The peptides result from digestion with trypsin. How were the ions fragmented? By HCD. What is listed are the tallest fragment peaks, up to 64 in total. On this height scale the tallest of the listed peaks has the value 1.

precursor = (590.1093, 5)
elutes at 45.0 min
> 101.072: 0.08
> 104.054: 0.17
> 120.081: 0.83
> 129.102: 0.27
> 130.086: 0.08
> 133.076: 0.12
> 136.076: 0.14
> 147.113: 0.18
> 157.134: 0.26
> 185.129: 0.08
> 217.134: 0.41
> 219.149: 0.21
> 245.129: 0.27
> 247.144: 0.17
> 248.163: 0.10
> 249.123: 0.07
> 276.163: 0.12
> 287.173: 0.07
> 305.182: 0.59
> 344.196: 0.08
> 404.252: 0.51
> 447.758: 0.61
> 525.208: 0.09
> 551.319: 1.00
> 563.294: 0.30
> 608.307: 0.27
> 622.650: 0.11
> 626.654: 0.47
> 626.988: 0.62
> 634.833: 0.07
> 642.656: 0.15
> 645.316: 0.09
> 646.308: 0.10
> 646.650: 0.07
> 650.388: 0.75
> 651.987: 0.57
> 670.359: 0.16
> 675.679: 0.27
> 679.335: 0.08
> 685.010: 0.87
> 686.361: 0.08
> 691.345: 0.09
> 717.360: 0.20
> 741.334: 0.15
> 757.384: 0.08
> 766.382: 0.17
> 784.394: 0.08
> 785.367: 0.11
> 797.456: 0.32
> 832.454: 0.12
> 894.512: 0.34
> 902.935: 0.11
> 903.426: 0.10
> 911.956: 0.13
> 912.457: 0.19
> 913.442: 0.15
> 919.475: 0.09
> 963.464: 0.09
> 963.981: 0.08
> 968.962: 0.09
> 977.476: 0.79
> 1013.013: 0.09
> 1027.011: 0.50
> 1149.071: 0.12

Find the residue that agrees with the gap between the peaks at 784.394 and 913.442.
The gap equals 129.048 and corresponds to glutamate (E), which has a residue mass of 129.043.

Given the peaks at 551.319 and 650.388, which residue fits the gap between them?
A gap of 99.069 fits valine (V), residue mass 99.068.

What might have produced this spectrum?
{"VRIEGDNENKLPREDGMVPFVFVGTK": "confident, 99%"}

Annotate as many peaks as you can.
104.054 [imm(M)], 120.081 [b2-NH3 2+], 129.102 [y1-H2O], 130.086 [y1-NH3], 147.113 [y1], 217.134 [int PF-CO], 219.149 [int FV-CO], 245.129 [int PF], 247.144 [int FV], 248.163 [y2], 276.163 [y5 2+], 287.173 [y3-H2O], 305.182 [y3], 344.196 [int VPF], 404.252 [y4], 447.758 [y8 2+], 551.319 [y5], 608.307 [b16 3+], 634.833 [b11 2+], 650.388 [y6], 651.987 [b17 3+], 685.010 [b18 3+], 717.360 [b19 3+], 766.382 [b20 3+], 784.394 [b7], 797.456 [y7], 894.512 [y8], 911.956 [b16 2+], 912.457 [b16 2+ 13C], 913.442 [b8], 968.962 [b17-NH3 2+], 977.476 [b17 2+], 1027.011 [b18 2+], 1149.071 [b20 2+]

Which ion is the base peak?
The annotation at m/z 551.319 is y5, which stands for the last 5 residues (FVGTK), charge 1+.